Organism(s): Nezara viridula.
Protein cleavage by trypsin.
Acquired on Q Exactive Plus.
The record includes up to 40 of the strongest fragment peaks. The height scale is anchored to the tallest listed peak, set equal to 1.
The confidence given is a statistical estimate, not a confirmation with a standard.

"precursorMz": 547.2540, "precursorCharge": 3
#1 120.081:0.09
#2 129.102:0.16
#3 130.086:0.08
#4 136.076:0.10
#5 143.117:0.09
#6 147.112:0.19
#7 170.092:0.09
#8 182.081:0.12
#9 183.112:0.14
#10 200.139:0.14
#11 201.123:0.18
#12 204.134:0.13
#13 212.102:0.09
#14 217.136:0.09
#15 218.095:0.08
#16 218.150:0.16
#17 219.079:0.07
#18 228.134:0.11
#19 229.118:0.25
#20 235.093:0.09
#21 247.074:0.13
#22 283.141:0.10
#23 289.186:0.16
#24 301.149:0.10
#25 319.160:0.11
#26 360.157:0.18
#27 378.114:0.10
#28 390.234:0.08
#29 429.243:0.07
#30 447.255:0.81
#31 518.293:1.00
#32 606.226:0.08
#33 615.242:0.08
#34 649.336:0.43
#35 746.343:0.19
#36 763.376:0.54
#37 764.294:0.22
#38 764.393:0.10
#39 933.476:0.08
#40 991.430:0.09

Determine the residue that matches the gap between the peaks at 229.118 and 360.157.
Difference 131.039, in line with methionine (M) (residue mass 131.040).

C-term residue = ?
Lysine, symbol K.

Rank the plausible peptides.
LDMMDTGLNMAGTAAK
Probability correct: 99%
Lower-ranked matches: n/a

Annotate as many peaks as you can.
y1-H2O (129.102), y1-NH3 (130.086), y1 (147.112), y2-H2O (200.139), a2 (201.123), y2 (218.150), internal DM-CO (219.079), internal LN (228.134), b2 (229.118), internal DM (247.074), y3 (289.186), internal AGTA (301.149), b3 (360.157), internal DMM (378.114), y4 (390.234), y5-H2O (429.243), y5 (447.255), y6 (518.293), b5 (606.226), y7 (649.336), y8-NH3 (746.343), y8 (763.376), b7 (764.294), y10 (933.476), b9 (991.430)

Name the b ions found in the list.
b2, b3, b5, b7 and b9.

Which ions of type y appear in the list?
y1, y2, y3, y4, y5, y6, y7, y8 and y10.